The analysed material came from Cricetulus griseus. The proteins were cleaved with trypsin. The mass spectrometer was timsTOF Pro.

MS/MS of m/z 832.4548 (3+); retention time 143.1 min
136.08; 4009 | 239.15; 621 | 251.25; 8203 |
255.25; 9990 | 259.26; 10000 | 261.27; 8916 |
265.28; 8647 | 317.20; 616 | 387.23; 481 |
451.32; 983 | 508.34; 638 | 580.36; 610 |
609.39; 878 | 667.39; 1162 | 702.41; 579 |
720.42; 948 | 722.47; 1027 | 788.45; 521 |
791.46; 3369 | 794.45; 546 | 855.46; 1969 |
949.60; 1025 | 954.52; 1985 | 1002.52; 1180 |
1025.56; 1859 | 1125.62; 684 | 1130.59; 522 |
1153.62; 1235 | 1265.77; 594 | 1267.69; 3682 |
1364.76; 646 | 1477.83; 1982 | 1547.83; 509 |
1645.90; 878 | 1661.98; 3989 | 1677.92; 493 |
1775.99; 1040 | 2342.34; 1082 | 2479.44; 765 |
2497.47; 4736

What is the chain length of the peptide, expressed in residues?
Number of residues: 17.

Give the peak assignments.
m/z 451.32: y1 +K[TMTpro]
m/z 580.36: y2 +E
m/z 667.39: y3 +S
m/z 855.46: y5 +GM
m/z 1002.52: y6 +F
m/z 1130.59: y7 +Q
m/z 720.42: b4
m/z 791.46: b5 +A
m/z 954.52: b6 +Y
m/z 1025.56: b7 +A
m/z 1153.62: b8 +Q
m/z 702.41: b4-H2O
m/z 1125.62: a8
m/z 136.08: imm Y

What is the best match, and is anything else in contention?
[TMTpro]-VTQSAYAQIVQFGMSEK[TMTpro]
Conf.: 0.99

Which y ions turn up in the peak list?
y1, y2, y3, y5, y6 and y7.

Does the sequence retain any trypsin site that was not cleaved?
None.